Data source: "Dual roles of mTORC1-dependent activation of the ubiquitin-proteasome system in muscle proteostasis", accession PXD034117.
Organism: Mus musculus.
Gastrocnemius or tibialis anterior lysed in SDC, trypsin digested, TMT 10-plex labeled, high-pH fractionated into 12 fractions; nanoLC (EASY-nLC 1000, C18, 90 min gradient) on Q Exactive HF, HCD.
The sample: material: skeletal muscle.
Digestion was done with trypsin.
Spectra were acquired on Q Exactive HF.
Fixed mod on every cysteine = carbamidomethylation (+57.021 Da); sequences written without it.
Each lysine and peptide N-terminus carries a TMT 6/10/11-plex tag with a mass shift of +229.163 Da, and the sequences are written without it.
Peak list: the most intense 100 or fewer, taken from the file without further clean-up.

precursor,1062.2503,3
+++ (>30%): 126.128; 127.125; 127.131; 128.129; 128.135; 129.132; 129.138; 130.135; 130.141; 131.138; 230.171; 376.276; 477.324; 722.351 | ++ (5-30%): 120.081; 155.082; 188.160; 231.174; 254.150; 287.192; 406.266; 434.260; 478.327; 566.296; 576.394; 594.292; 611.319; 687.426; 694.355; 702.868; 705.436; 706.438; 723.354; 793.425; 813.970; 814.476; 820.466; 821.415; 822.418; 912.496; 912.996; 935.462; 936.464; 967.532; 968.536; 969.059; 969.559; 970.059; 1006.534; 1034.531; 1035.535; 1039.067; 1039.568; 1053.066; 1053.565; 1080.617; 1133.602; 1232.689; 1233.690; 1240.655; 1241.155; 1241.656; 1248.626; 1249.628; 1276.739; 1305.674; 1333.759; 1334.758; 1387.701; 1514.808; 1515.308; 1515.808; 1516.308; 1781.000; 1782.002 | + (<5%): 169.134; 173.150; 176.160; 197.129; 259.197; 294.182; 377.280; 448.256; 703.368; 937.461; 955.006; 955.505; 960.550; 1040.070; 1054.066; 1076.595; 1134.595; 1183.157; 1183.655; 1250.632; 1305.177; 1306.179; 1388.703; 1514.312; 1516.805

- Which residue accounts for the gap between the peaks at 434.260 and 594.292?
  Delta = 160.032; match: cysteine (C) with carbamidomethylation (residue mass 160.031).

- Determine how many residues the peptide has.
  It contains 25 residues.

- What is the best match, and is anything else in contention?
  * GFCQVNVVDRPGPPVGPVIFDEVTK | high

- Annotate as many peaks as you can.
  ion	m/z
reporter ion	128.135
reporter ion	129.132
reporter ion	127.125
intact tag	230.171
reporter ion	129.138
reporter ion	131.138
reporter ion	126.128
reporter ion	127.131
reporter ion	130.135
reporter ion	130.141
reporter ion	128.129
b4	722.351
y2	477.324
y1	376.276
y4	705.436
b6	935.462
b9	1248.626
b1	287.192
b5	821.415
a2	406.266
b7	1034.531
b21++ isotope	1241.155
b3	594.292
y16++ isotope	969.559
y3	576.394
y16++	969.059
b2	434.260
b10-NH3++	694.355
b6 isotope	936.464
y6	967.532
b21++	1240.655
b21++ 2nd isotope	1241.656
b9 isotope	1249.628
a3	566.296
b4 isotope	723.354
y5	820.466
y10	1333.759
a5	793.425
b8	1133.602
y4 isotope	706.438
b10-NH3	1387.701
y16++ 2nd isotope	970.059
immonium F	120.081
y9	1276.739
b10++	702.868
int. PG	155.082
y13++	813.970
y7	1080.617
y2 isotope	478.327
b5 isotope	822.418
intact tag isotope	231.174
b7 isotope	1035.535
y15 isotope	1782.002
b18++ isotope	1053.565
y15	1781.000
y13++ isotope	814.476
y6 isotope	968.536
b22++ isotope	1305.674
y10 isotope	1334.758
b18++	1053.066
int. PVG	254.150
y4-H2O	687.426
a7	1006.534
a1	259.197
y16-NH3++	960.550
b9 2nd isotope	1250.632
int. PV-CO	169.134
b22++	1305.177
int. PGPPV	448.256
b22++ 2nd isotope	1306.179
b10++ isotope	703.368
b16++ isotope	955.505
int. PPV	294.182
b6 2nd isotope	937.461
y1 isotope	377.280
b18++ 2nd isotope	1054.066
b16++	955.006
int. PV	197.129
b10-NH3 isotope	1388.703

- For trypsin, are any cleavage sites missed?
  No site was missed.

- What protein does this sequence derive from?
  Titin (Ttn, A2ASS6), residues 18691 to 18715.

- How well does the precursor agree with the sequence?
  The error is +4.2 ppm, given a calculated m/z of 1062.2458.